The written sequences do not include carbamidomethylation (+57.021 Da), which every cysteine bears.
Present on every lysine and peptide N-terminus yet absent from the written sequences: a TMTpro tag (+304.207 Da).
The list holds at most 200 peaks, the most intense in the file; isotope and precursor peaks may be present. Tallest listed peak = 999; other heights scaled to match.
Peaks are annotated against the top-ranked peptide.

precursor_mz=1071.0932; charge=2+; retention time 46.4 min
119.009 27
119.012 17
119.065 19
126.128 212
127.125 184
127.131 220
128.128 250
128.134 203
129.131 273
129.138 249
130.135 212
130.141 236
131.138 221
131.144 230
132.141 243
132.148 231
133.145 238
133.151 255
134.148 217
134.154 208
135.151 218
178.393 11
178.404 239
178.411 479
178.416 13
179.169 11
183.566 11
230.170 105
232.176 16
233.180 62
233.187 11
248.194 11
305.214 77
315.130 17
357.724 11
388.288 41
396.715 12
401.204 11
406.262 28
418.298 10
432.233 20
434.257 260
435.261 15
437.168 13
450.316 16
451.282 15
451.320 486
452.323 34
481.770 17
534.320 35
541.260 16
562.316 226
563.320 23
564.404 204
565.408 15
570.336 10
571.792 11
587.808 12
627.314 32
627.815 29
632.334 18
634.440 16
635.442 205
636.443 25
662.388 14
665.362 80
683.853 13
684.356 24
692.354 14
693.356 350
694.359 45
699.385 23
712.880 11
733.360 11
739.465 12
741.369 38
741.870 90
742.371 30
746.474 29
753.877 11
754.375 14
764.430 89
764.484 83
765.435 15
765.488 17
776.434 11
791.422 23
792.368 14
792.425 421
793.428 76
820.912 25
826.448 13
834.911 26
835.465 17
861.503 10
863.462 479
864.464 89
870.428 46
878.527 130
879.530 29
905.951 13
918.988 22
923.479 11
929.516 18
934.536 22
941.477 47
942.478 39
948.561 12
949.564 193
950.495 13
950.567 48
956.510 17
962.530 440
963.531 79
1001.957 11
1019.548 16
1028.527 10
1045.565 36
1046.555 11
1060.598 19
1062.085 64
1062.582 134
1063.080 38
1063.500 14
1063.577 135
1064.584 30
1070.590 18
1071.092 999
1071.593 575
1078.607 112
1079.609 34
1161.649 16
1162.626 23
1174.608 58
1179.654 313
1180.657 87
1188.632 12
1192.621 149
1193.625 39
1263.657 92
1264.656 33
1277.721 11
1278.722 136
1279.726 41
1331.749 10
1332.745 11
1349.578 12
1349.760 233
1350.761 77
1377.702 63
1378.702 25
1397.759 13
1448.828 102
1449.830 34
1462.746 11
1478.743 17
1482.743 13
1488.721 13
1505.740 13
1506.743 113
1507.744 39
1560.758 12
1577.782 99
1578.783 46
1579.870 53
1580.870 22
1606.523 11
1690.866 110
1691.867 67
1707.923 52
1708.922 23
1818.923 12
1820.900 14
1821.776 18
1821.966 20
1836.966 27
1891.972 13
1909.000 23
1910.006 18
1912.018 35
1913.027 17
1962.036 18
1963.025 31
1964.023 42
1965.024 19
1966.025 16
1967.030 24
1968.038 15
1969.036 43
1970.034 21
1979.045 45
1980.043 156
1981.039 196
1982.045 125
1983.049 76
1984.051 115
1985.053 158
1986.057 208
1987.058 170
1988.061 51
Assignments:
m/z 451.320: y1 +K
m/z 564.404: y2 +L
m/z 635.442: y3 +A
m/z 764.484: y4 +E
m/z 878.527: y5 +N
m/z 949.564: y6 +A
m/z 1078.607: y7 +E
m/z 1179.654: y8 +T
m/z 1278.722: y9 +V
m/z 1349.760: y10 +A
m/z 1448.828: y11 +V
m/z 1579.870: y12 +M
m/z 1707.923: y13 +Q
m/z 434.257: b1 +E
m/z 562.316: b2 +Q
m/z 693.356: b3 +M
m/z 792.425: b4 +V
m/z 863.462: b5 +A
m/z 962.530: b6 +V
m/z 1063.577: b7 +T
m/z 1192.621: b8 +E
m/z 1263.657: b9 +A
m/z 1377.702: b10 +N
m/z 1506.743: b11 +E
m/z 1577.782: b12 +A
m/z 1690.866: b13 +L
m/z 746.474: y4-18
m/z 861.503: y5-17
m/z 1060.598: y7-18
m/z 1161.649: y8-18
m/z 1162.626: y8-17
m/z 1331.749: y10-18
m/z 1332.745: y10-17
m/z 1045.565: b7-18
m/z 1046.555: b7-17
m/z 1174.608: b8-18
m/z 1488.721: b11-18
m/z 1560.758: b12-17
m/z 406.262: a1
m/z 534.320: a2
m/z 665.362: a3
m/z 764.430: a4
m/z 835.465: a5
m/z 934.536: a6
m/z 1478.743: a11
m/z 1062.085: p-18^2
m/z 1062.582: p-17^2
m/z 1071.092: p^2
m/z 315.130: internal EAN
m/z 401.204: internal AVTE
m/z 305.214: cleaved tag
m/z 126.128: reporter
m/z 127.125: reporter
m/z 127.131: reporter
m/z 128.128: reporter
m/z 128.134: reporter
m/z 129.131: reporter
m/z 129.138: reporter
m/z 130.135: reporter
m/z 130.141: reporter
m/z 131.138: reporter
m/z 131.144: reporter
m/z 132.141: reporter
m/z 132.148: reporter
m/z 133.145: reporter
m/z 133.151: reporter
m/z 134.148: reporter
m/z 134.154: reporter
m/z 135.151: reporter
m/z 435.261: b1 iso1
m/z 452.323: y1 iso1
m/z 563.320: b2 iso1
m/z 565.408: y2 iso1
m/z 636.443: y3 iso1
m/z 694.359: b3 iso1
m/z 765.435: a4 iso1
m/z 765.488: y4 iso1
m/z 793.428: b4 iso1
m/z 864.464: b5 iso1
m/z 879.530: y5 iso1
m/z 950.567: y6 iso1
m/z 963.531: b6 iso1
m/z 1063.080: p-17^2 iso1
m/z 1064.584: b7 iso1
m/z 1071.593: p^2 iso1
m/z 1079.609: y7 iso1
m/z 1180.657: y8 iso1
m/z 1193.625: b8 iso1
m/z 1264.656: b9 iso1
m/z 1279.726: y9 iso1
m/z 1350.761: y10 iso1
m/z 1378.702: b10 iso1
m/z 1449.830: y11 iso1
m/z 1507.744: b11 iso1
m/z 1578.783: b12 iso1
m/z 1580.870: y12 iso1
m/z 1691.867: b13 iso1
m/z 1708.922: y13 iso1
Proposed sequence: EQMVAVTEANEALK
Estimated confidence: confident
PTMs: only the fixed ones
Formula: C80[13C]14H159N19[15N]4O30S
Calculated monoisotopic mass: 2140.1695 Da
Precursor error: +1.1 ppm
Cleavages seen: 13 of 13
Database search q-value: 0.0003
Protein match: Golgin subfamily A member 3 (GOLGA3, Q08378)
Organism: Homo sapiens
Observed mass: 2140.172 Da

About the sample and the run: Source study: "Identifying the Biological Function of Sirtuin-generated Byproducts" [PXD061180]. The analysed material came from Homo sapiens. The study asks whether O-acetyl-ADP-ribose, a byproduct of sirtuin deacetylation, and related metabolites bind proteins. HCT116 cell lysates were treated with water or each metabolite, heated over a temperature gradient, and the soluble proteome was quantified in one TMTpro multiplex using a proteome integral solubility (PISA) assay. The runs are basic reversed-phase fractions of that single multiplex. Protease used: trypsin. Data were collected with HCD fragmentation on Orbitrap Fusion Lumos.